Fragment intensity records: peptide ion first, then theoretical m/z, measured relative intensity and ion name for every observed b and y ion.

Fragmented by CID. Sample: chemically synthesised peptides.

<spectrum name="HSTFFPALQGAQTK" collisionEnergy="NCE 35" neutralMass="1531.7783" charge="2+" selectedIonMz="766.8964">
<masses>913.510 620.283 1308.695 1060.579 1207.647 745.420 1395.727 504.278 901.457 1029.515 632.336 473.214 693.844 225.098 1157.574 1285.632 816.457 788.373 1386.680 698.367 717.336 1086.537 530.793 457.259 447.256 376.219 543.772 248.160 326.146 579.291 643.320 604.327 373.214 515.261 451.232</masses>
<heights>100 41 34 30 21 14 11 11 9 8 8 7 6 5 5 4 4 4 3 3 3 3 2 2 2 2 2 2 2 1 1 1 1 1 1</heights>
<assignment>"y9" "b5" "y12" "y10" "y11" "y7" "y13" "y5" "b8" "b9" "y6" "b4" "b13(2+)" "b2" "b11" "b12" "y8" "b7" "b13" "y13(2+)" "b6" "b10" "y10(2+)" "y9(2+)" "y4" "y3" "b10(2+)" "y2" "b3" "b11(2+)" "b12(2+)" "y11(2+)" "y7(2+)" "b9(2+)" "b8(2+)"</assignment>
</spectrum>

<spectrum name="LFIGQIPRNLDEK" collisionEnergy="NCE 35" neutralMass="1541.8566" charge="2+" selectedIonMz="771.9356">
<masses>871.463 1267.716 641.859 1169.627 984.547 276.155 585.317 1152.689 1396.758 672.408 715.394 261.160 559.324 1282.711 1112.606 374.244 391.182 1039.605 925.562 618.309 504.266 698.883 431.265 634.362 492.777 556.807 576.848 436.235 1429.780 774.410 463.285</masses>
<heights>100 98 53 31 22 20 19 16 15 13 13 13 12 12 7 6 5 4 4 4 3 3 2 2 1 1 1 1 1 1 1</heights>
<assignment>"y7" "b11" "y11(2+)" "y10" "y8" "y2" "y10(2+)" "b10" "b12" "b6" "y12(2+)" "b2" "b5" "y11" "y9" "b3" "y3" "b9" "b8" "y5" "y4" "b12(2+)" "b4" "b11(2+)" "y8(2+)" "y9(2+)" "b10(2+)" "y7(2+)" "y12" "y6" "b8(2+)"</assignment>
</spectrum>

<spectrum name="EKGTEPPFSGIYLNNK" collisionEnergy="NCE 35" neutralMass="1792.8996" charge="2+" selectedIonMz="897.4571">
<masses>1249.658 545.257 651.346 625.332 832.936 1536.769 1152.605 821.452 528.280 908.484 1143.568 1378.700 488.283 375.199 1419.715 1306.631 973.463 824.404 416.214 886.430 1055.552 1479.748 1533.758 764.430 315.166 768.888 1647.801 642.309 261.156 653.819 1030.484 258.145 767.383 739.362 572.288 740.378 710.361 487.235 576.806 689.854 515.746</masses>
<heights>100 11 10 9 8 7 7 7 5 5 5 4 4 3 3 2 2 2 2 2 2 1 1 1 1 1 1 1 1 1 1 1 1 1 1 1 1 1 1 1 1</heights>
<assignment>"y11" "b5" "y5" "y11(2+)" "y15(2+)" "y14" "y10" "y7" "y9(2+)" "y8" "b11" "y12" "y4" "y3" "b13" "b12" "b9" "b15(2+)" "b4" "b8" "y9" "y13" "b14" "y6" "b3" "y14(2+)" "b15" "b6" "y2" "b12(2+)" "b10" "b2" "b14(2+)" "b7" "b11(2+)" "y13(2+)" "b13(2+)" "b9(2+)" "y10(2+)" "y12(2+)" "b10(2+)"</assignment>
</spectrum>

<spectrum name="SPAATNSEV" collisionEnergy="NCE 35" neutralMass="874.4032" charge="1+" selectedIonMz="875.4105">
<masses>758.332 629.289 542.257 549.251 428.214 620.289 691.326 327.166 788.378 334.161 448.204 256.129 247.129</masses>
<heights>100 30 27 21 21 16 8 7 4 2 2 2 1</heights>
<assignment>"b8" "b7" "b6" "y5" "b5" "y6" "y7" "b4" "y8" "y3" "y4" "b3" "y2"</assignment>
</spectrum>

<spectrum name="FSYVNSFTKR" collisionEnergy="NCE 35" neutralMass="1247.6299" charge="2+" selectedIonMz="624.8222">
<masses>752.405 507.772 551.288 551.330 851.473 638.362 1014.537 398.171 235.108 426.240 404.262 497.239 376.706 1101.569 611.282 303.214 1074.526 698.314 946.430 175.119 845.383 537.766 319.685</masses>
<heights>100 92 60 60 48 28 22 15 12 10 9 6 5 5 3 3 3 1 1 1 1 1 1</heights>
<assignment>"y6" "y8(2+)" "y9(2+)" "y4" "y7" "y5" "y8" "b3" "b2" "y7(2+)" "y3" "b4" "y6(2+)" "y9" "b5" "y2" "b9" "b6" "b8" "y1" "b7" "b9(2+)" "y5(2+)"</assignment>
</spectrum>

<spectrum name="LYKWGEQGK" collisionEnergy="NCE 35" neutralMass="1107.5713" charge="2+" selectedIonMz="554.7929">
<masses>704.336 416.719 832.431 518.257 498.251 591.329 777.393 277.155 332.193 405.250 905.452 461.235 962.473 204.134 995.495 648.350 481.740 453.229 296.168 231.121 352.672 324.679</masses>
<heights>100 61 51 35 30 19 10 8 7 6 4 3 3 2 2 2 1 1 1 1 1 1</heights>
<assignment>"y6" "y7(2+)" "y7" "y5" "y8(2+)" "b4" "b6" "b2" "y3" "b3" "b7" "y4" "b8" "y2" "y8" "b5" "b8(2+)" "b7(2+)" "b4(2+)" "y4(2+)" "y6(2+)" "b5(2+)"</assignment>
</spectrum>

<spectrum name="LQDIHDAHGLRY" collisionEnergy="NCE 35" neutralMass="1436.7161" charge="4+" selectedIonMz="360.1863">
<masses>442.218 399.532 323.495 484.738 416.209 508.288 242.150 310.819 182.081 451.266 254.648 465.725 338.182 304.164 541.281 226.137 419.555 329.826 716.384 598.794 645.347 607.320 367.521 494.236 361.189 361.677 470.261 831.411 397.196 239.466 793.384 722.347 357.177 358.696</masses>
<heights>100 93 62 60 39 33 27 14 8 6 6 6 5 5 4 3 2 2 2 2 1 1 1 1 1 1 1 1 1 1 1 1 1 1</heights>
<assignment>"y11(3+)" "y10(3+)" "y8(3+)" "y8(2+)" "y7(2+)" "y4" "b2" "b8(3+)" "y1" "y3" "y4(2+)" "b8(2+)" "y2" "b5(2+)" "y9(2+)" "y3(2+)" "b11(3+)" "b9(3+)" "y6" "y10(2+)" "y5" "b5" "b10(3+)" "b9(2+)" "y9(3+)" "b6(2+)" "b4" "y7" "b7(2+)" "y6(3+)" "b7" "b6" "b3" "y6(2+)"</assignment>
</spectrum>

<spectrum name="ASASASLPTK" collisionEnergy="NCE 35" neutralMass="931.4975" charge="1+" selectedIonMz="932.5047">
<masses>345.213 545.329 458.297 703.398 774.436 616.366 588.299 861.468 388.183 475.215 786.399 685.352 317.146</masses>
<heights>100 25 21 14 12 12 11 5 3 2 2 2 1</heights>
<assignment>"y3" "y5" "y4" "y7" "y8" "y6" "b7" "y9" "b5" "b6" "b9" "b8" "b4"</assignment>
</spectrum>